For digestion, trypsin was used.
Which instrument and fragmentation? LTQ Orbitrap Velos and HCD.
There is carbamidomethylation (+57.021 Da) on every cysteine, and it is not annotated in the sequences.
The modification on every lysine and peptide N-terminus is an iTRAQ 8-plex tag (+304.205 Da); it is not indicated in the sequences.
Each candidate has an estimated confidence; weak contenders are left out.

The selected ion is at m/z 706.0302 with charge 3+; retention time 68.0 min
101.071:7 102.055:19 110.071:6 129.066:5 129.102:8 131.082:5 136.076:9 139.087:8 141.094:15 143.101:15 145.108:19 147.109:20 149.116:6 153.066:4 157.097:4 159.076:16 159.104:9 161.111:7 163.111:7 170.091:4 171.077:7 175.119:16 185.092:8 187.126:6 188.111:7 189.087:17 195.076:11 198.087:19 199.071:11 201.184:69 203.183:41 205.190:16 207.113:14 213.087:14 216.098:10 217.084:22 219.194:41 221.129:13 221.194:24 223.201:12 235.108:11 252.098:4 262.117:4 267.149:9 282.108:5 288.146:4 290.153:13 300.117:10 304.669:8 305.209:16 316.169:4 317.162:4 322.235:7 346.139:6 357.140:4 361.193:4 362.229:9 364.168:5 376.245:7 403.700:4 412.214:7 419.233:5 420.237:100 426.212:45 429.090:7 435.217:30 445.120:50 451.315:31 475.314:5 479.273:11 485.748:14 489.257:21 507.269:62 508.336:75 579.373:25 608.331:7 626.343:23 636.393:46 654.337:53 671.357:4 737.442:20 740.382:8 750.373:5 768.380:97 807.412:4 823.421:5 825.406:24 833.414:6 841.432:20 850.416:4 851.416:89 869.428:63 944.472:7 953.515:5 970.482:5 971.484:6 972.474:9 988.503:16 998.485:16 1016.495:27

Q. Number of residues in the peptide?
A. A total of 14 residues.

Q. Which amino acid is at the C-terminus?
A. K (lysine).

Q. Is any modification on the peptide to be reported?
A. No reportable modification.

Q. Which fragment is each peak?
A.
m/z 451.315: y1
m/z 508.336: y2
m/z 579.373: y3
m/z 636.393: y4
m/z 737.442: y5
m/z 953.515: y7
m/z 420.237: b1
m/z 507.269: b2
m/z 654.337: b3
m/z 768.380: b4
m/z 869.428: b5
m/z 1016.495: b6
m/z 489.257: b2-H2O
m/z 750.373: b4-H2O
m/z 851.416: b5-H2O
m/z 998.485: b6-H2O
m/z 479.273: a2
m/z 626.343: a3
m/z 740.382: a4
m/z 841.432: a5
m/z 988.503: a6
m/z 101.071: int. GA-CO
m/z 129.066: int. GA
m/z 131.082: int. TG-CO
m/z 159.076: int. TG
m/z 189.087: int. SE-CO
m/z 198.087: int. NT-H2O
m/z 199.071: int. SE-H2O
m/z 207.113: int. SF-CO
m/z 216.098: int. NT
m/z 217.084: int. SE
m/z 235.108: int. SF
m/z 262.117: int. FN
m/z 102.055: E immonium
m/z 305.209: tag ion

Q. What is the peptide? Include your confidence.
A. DSFNTFFSETGAGK
Confidence in the match: confident, 99%

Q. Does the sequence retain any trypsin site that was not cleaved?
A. Zero missed sites.

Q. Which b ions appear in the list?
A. b1, b2, b3, b4, b5 and b6.

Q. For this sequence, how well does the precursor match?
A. The calculated m/z is 706.0317, so the error is -2.2 ppm.

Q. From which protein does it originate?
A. Tubulin alpha-1A chain (Tuba1a, P68370, Rattus norvegicus), residues 47 to 60 (other genes whose proteins hold it: 7).